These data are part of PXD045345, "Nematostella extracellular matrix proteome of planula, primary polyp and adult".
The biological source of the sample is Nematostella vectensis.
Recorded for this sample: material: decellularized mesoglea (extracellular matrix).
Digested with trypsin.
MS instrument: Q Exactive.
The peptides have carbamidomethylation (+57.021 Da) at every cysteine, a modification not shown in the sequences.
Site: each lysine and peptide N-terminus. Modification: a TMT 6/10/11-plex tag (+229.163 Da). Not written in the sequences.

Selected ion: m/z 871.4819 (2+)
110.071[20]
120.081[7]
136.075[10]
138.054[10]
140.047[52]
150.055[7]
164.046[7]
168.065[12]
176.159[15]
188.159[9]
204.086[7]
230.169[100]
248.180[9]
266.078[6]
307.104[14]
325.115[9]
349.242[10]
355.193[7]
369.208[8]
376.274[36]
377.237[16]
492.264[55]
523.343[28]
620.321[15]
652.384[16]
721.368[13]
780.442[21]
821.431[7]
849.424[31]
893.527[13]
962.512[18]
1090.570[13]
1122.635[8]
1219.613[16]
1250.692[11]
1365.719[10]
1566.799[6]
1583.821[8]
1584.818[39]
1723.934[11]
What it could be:
1. FEQSQIQEFK, 99%
Formula: C74[13C]8H126N16[15N]2O23 | Neutral mass: 1740.949 Da
Fragment annotation: 376.274: y(1); 523.343: y(2); 652.384: y(3); 780.442: y(4); 893.527: y(5); 1365.719: y(9); 377.237: b(1); 721.368: b(4); 849.424: b(5); 962.512: b(6); 1090.570: b(7); 1219.613: b(8); 349.242: a(1); 821.431: a(5); 120.081: imm(F); 230.169: intact tag